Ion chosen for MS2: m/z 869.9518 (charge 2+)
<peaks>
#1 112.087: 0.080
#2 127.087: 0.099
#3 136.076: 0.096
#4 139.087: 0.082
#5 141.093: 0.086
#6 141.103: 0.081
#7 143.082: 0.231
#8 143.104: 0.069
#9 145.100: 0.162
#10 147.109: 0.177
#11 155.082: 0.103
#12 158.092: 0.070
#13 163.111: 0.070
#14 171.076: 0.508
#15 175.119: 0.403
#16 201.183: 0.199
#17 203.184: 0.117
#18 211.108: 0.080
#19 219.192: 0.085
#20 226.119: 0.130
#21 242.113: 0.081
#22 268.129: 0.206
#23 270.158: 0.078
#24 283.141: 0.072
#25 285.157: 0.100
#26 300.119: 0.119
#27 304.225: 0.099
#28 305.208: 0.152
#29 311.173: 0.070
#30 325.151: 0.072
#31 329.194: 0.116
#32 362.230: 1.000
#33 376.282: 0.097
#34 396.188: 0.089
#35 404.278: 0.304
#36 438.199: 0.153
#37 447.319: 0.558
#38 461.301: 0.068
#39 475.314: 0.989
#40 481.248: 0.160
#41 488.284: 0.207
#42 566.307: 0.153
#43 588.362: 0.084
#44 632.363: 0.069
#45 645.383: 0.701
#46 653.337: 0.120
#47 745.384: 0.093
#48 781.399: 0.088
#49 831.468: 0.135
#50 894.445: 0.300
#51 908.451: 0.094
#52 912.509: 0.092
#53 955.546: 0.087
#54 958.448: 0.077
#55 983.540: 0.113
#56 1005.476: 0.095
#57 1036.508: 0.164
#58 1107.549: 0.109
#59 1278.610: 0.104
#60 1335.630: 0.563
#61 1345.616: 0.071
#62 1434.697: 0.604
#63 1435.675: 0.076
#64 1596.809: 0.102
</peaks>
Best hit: [+304.2054]-VGGNAGAYGAEALER
Conf.: 0.99
Chemical formula: C67[13C]7H119N22[15N]O25; Theoretical neutral mass: 1737.8953 Da; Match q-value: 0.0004
Identified fragments: 112.09: immonium R-NH3 | 136.08: immonium Y | 158.09: y1-NH3 | 175.12: y1 | 376.28: a1 | 404.28: b1 | 461.30: b2 | 481.25: y9-H2O++ | 488.28: y4 | 632.36: b4 | 745.38: y7 | 831.47: b7 | 908.45: y8 | 1036.51: y10 | 1107.55: y11 | 1278.61: y13 | 1335.63: y14

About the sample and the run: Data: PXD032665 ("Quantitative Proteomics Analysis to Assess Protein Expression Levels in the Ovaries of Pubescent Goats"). The analysed material came from Capra hircus. The sample: strain: Anhui white goat; material: ovary; itraq mix: prepubertal and pubertal ovaries. The protein sample was treated with trypsin for digestion. Instrument of acquisition: Q Exactive HF.